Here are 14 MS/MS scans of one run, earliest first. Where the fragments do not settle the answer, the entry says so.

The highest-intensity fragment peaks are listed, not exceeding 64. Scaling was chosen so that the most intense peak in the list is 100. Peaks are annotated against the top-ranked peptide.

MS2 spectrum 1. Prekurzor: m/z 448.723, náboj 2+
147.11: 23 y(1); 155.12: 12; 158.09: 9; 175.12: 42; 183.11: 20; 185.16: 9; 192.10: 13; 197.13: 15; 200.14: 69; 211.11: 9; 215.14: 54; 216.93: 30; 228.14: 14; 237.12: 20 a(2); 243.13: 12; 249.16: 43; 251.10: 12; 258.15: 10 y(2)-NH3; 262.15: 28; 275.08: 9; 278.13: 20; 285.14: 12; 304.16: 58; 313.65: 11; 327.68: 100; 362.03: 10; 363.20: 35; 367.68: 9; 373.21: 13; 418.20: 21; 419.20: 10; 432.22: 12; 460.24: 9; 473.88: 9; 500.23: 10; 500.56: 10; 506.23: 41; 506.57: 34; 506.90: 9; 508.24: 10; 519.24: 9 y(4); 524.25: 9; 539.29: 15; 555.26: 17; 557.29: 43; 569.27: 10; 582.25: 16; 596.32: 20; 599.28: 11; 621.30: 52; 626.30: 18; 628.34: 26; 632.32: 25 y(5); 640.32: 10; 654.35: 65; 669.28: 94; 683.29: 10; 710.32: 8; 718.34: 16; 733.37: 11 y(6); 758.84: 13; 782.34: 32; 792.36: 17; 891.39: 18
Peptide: YTLEDQK (highly likely)
Order taken from the database: E4-Q6
Likely co-fragmented peptide: ELPPSPEK, 2+, precursor 448.74. Ions: b(2) 243.13, y(3) 373.21, y(4) 460.24, y(5) 557.29, y(6) 654.35

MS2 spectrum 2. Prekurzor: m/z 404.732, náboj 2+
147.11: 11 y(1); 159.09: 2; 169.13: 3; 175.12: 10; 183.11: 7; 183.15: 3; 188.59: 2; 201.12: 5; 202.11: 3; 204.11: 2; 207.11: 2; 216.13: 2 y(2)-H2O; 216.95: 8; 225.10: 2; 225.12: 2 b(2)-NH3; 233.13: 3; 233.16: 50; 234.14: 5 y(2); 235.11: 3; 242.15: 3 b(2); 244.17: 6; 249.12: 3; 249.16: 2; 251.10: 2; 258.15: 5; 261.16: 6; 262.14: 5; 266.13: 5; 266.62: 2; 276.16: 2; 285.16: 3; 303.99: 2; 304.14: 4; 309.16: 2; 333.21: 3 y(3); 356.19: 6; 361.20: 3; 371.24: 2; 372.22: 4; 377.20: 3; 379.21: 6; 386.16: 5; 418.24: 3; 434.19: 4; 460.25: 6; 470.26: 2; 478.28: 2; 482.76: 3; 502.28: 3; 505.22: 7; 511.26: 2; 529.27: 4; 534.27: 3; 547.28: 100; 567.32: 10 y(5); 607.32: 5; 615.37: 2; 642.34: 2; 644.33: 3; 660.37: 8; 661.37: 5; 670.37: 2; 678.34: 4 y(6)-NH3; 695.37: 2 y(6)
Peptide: LQYAVSK (highly likely)
Order taken from the database: Y3-A4

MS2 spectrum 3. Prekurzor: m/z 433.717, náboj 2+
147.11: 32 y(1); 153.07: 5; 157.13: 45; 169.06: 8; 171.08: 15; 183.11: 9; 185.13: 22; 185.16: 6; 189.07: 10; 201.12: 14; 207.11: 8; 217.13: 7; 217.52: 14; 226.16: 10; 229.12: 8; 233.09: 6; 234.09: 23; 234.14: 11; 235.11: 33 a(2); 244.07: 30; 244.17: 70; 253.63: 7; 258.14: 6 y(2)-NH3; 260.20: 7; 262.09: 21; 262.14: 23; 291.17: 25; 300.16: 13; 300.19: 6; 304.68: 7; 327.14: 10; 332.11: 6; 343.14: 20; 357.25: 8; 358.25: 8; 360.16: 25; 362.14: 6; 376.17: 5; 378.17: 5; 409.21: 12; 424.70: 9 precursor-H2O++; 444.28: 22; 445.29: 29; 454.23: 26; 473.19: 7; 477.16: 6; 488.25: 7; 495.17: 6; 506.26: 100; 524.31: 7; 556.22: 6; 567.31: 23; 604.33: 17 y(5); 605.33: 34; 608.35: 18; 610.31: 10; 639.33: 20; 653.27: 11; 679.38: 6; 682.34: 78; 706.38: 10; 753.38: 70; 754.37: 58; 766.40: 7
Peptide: DFSELQK (more likely than not)

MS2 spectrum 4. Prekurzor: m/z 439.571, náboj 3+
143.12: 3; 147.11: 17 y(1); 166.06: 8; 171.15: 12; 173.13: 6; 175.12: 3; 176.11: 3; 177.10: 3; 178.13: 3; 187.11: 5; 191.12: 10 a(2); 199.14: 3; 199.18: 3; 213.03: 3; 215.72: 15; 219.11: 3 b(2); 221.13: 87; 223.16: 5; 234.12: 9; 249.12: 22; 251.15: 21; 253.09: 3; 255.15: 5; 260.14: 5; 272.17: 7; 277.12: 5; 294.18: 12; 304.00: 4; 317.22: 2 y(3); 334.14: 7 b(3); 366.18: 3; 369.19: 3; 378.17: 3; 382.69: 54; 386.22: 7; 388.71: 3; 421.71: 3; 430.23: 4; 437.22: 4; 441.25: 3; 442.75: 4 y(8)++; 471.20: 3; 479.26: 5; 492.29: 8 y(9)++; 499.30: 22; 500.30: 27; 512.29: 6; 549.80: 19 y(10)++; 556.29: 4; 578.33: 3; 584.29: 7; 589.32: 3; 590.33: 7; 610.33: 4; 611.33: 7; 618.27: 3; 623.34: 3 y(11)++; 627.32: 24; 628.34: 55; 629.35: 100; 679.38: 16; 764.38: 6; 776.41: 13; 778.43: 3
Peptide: AFDVGRPQEGLK (highly likely)
Order taken from the database: G5-E9, G10-L11
Likely co-fragmented peptide: TFEINPR, 2+, precursor 438.73. Ions: y(1) 175.12, b(2) 249.12, y(2) 272.17, b(3) 378.17, y(3) 386.22, y(4) 499.30, y(5) 628.34

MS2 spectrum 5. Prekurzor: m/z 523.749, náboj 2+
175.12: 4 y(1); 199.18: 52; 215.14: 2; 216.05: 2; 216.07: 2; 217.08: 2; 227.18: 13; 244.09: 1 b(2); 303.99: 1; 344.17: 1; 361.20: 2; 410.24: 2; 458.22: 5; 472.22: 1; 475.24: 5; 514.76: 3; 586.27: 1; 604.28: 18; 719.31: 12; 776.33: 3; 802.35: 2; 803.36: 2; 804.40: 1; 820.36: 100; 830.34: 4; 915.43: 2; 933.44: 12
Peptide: DQDEVWVR (highly likely)
Order taken from the database: D1-Q2, D3-V7
Likely co-fragmented peptide: IITDENWR, 2+, precursor 523.77. Ions: b(2) 227.18, y(2) 361.20, y(3) 475.24, y(4) 604.28, y(5) 719.31, y(6) 820.36, y(7) 933.44

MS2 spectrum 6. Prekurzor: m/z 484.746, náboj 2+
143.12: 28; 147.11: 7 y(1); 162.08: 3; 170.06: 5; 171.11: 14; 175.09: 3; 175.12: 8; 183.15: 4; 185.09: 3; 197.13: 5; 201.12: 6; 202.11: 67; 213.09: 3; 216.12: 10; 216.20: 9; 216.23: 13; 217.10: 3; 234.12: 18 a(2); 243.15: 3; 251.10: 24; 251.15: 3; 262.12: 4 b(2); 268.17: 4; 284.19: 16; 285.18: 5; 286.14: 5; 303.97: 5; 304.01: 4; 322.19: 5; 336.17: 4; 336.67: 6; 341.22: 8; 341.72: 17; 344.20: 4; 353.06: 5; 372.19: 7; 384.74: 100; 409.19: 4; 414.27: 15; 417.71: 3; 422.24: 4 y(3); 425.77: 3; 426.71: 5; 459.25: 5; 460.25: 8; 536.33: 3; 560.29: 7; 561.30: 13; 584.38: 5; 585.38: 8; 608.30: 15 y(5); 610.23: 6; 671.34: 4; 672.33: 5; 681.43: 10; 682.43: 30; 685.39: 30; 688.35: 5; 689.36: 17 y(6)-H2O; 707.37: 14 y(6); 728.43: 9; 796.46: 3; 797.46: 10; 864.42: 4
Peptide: NFVGEFQK (highly likely)
Order taken from the database: N1-F2, G4-E5, F6-Q7
Likely co-fragmented peptide: AVDPGLPAVK, 2+, precursor 483.79. Ions: b(2) 171.11, b(3) 286.14, y(4) 414.27, y(6) 584.38, y(7) 681.43, y(8) 796.46

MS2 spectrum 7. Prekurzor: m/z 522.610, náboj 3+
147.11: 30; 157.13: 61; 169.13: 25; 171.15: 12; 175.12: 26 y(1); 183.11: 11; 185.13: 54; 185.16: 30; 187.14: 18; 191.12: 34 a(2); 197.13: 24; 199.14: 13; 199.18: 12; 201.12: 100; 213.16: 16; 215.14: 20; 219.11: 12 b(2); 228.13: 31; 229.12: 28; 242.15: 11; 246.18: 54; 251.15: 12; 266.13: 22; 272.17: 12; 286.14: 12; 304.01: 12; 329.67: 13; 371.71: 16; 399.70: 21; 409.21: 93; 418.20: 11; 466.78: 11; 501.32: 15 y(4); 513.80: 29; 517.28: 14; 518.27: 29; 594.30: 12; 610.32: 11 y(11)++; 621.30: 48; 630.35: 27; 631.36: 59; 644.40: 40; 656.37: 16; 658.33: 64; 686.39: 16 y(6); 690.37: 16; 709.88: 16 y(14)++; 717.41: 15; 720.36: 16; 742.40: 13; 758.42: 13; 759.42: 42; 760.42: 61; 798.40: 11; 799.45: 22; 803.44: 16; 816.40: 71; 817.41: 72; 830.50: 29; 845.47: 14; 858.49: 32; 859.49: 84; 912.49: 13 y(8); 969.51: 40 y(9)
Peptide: FAGAHLGPEGQNLVR (highly likely)
Order taken from the database: G3-A4, H5-L6, P8-E9, G10-Q11, N12-V14

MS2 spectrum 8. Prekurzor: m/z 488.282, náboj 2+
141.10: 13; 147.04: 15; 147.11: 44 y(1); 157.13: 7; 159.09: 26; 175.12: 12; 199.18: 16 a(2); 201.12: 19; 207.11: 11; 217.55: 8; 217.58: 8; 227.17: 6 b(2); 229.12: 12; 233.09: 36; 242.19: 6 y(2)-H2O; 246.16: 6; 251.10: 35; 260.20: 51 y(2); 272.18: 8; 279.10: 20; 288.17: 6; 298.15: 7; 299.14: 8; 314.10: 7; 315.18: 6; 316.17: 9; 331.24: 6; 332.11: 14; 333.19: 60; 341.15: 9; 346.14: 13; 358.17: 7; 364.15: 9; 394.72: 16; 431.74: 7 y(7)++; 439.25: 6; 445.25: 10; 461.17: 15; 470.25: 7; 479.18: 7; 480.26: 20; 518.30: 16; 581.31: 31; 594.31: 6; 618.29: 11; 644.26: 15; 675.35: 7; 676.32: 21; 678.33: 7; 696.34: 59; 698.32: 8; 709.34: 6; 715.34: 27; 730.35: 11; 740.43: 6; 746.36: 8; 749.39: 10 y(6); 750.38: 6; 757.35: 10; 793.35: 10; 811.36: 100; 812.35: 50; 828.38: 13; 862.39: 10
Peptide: LLM[+15.9949]DINLK (highly likely)
Order taken from the database: M3-N6

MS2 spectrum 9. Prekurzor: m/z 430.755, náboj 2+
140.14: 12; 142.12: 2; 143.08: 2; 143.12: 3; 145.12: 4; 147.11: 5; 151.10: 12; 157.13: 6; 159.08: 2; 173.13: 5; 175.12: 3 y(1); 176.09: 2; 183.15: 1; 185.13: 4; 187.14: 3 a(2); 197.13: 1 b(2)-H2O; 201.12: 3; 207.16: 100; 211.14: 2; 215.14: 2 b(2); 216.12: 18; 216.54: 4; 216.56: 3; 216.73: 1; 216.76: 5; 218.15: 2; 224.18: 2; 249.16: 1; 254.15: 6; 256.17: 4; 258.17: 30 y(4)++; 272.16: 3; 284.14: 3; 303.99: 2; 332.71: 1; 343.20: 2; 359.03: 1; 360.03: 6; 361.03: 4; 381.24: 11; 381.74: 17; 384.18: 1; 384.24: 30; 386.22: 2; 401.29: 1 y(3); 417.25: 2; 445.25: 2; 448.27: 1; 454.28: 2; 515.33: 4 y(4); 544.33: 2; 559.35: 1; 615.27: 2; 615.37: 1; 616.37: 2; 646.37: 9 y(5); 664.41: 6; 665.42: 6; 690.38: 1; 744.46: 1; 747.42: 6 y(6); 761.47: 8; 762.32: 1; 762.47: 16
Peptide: LTMNLLR (highly likely)
Order taken from the database: none

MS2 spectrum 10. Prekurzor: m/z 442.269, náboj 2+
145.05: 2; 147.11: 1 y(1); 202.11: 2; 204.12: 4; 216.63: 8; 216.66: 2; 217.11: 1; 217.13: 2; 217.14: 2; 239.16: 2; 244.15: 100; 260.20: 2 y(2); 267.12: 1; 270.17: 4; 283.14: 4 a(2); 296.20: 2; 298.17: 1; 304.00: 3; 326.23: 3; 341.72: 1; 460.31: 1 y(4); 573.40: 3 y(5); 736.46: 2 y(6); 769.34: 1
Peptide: FYLTVLK (highly likely)
Order taken from the database: T4-V5

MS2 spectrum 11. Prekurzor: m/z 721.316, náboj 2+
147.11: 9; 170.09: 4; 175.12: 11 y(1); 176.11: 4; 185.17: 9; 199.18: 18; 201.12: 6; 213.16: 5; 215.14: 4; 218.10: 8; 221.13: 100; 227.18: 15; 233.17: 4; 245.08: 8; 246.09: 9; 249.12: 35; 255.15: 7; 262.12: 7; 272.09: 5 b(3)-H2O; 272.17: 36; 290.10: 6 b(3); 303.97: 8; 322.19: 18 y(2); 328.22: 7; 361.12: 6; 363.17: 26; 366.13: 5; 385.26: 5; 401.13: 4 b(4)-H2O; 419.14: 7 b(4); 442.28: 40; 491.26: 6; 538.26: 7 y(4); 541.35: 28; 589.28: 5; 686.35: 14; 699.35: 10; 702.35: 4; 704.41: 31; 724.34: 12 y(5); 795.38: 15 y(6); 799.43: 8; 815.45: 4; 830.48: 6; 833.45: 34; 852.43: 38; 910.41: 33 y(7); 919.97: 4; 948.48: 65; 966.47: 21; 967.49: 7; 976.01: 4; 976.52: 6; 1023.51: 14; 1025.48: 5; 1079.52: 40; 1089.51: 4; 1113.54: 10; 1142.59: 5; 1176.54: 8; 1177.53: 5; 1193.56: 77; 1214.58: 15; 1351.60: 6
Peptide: SSDELDAWTDFR (highly likely)
Order taken from the database: S1-D3, T9-D10
Likely co-fragmented peptide: TFNMDEYVGLPR, 2+, precursor 721.34. Ions: b(2) 249.12, y(2) 272.17, b(3) 363.17, y(3) 385.26, y(4) 442.28, y(5) 541.35, y(6) 704.41, y(7) 833.45, y(8) 948.48, y(9) 1079.52, y(10) 1193.56

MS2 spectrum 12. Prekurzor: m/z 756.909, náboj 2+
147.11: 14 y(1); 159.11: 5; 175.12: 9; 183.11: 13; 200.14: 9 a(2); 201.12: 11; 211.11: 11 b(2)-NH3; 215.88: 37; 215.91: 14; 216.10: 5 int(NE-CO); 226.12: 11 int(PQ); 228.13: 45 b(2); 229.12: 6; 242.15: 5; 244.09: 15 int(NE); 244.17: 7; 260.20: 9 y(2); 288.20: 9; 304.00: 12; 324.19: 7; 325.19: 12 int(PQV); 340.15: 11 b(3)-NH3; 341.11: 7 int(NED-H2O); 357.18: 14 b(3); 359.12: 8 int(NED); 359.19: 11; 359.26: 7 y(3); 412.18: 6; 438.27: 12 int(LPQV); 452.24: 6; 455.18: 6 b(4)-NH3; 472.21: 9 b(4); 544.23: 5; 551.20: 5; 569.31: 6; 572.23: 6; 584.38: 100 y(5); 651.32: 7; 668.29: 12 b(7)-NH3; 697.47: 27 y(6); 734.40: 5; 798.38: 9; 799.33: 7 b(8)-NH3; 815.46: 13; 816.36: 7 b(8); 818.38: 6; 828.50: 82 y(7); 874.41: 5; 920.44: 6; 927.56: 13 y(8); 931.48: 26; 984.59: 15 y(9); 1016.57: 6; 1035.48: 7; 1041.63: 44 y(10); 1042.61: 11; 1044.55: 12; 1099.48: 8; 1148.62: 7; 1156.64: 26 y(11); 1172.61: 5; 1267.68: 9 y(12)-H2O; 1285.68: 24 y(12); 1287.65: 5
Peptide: LNEDGGVMLPQVLK (almost certain)
Order taken from the database: L1-N2, P10-Q11
Likely co-fragmented peptide: C[+57.0215]SVIRDSLLQDGEFTM[+15.9949]DLR, 3+, precursor 757.70. Ions: y(1) 175.12, y(2) 288.20, y(6) 798.38, b(7) 818.38, b(9) 1044.55, y(9) 1099.48, b(10) 1172.61, b(11) 1287.65

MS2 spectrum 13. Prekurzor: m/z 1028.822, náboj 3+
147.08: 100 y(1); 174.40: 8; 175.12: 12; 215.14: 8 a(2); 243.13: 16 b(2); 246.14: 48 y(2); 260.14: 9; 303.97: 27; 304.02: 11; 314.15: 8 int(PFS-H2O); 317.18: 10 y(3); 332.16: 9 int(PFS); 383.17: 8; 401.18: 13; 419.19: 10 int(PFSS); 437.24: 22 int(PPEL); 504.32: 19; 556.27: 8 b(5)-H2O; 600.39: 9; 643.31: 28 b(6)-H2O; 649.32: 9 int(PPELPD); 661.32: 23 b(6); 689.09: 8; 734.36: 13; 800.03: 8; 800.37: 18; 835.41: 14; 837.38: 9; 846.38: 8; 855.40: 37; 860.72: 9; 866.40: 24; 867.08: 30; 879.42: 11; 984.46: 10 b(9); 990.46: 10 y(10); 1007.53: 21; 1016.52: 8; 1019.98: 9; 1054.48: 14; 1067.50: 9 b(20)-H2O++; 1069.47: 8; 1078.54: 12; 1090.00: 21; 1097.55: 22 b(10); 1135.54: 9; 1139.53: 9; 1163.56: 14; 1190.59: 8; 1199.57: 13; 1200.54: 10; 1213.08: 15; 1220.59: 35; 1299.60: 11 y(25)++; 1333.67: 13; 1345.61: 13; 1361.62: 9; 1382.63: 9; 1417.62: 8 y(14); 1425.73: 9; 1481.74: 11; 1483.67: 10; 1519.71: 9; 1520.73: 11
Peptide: IEPFSSPPELPDVMKPQDSGSSANEQAVQ (highly likely)
Order taken from the database: I1-E2, P3-F4, P7-E9, P11-K15, P16-S19, G20-Q26

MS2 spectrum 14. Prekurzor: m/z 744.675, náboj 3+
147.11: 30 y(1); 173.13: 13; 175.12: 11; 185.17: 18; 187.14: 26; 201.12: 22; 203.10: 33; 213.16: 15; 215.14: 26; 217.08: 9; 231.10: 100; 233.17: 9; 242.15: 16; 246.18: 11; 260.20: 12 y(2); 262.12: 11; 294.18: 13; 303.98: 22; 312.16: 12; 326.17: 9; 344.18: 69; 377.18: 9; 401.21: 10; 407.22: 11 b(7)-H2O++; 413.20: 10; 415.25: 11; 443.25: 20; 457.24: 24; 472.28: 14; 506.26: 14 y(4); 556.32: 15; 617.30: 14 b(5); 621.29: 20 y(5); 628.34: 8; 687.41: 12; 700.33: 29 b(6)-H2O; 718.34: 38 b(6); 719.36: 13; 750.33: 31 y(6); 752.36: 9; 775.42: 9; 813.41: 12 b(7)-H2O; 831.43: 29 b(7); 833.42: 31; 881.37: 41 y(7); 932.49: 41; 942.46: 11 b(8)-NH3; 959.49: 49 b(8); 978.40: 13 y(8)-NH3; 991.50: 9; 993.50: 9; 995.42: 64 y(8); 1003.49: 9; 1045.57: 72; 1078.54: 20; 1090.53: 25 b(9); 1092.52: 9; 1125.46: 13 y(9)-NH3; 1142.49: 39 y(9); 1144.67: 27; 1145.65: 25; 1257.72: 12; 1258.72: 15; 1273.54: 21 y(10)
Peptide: KMEDLTLQMFNMEDDMLK (almost certain)
Order taken from the database: K1-L5, D15-M16
Likely co-fragmented peptide: TELVLVNYVYFK, 2+, precursor 744.41. Ions: b(2) 231.10, y(2) 294.18, b(3) 344.18, b(4) 443.25, y(3) 457.24, y(6) 833.42, y(7) 932.49, y(8) 1045.57, y(10) 1257.72

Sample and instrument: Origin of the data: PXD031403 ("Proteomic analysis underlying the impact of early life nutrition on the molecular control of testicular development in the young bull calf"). Sample organism: Bos taurus. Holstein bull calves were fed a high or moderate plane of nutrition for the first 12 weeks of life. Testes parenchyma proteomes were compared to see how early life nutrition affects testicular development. Sample conditions: material: testes parenchyma. Protease used: trypsin. Peptides were fragmented with HCD and the spectra were recorded on Q Exactive.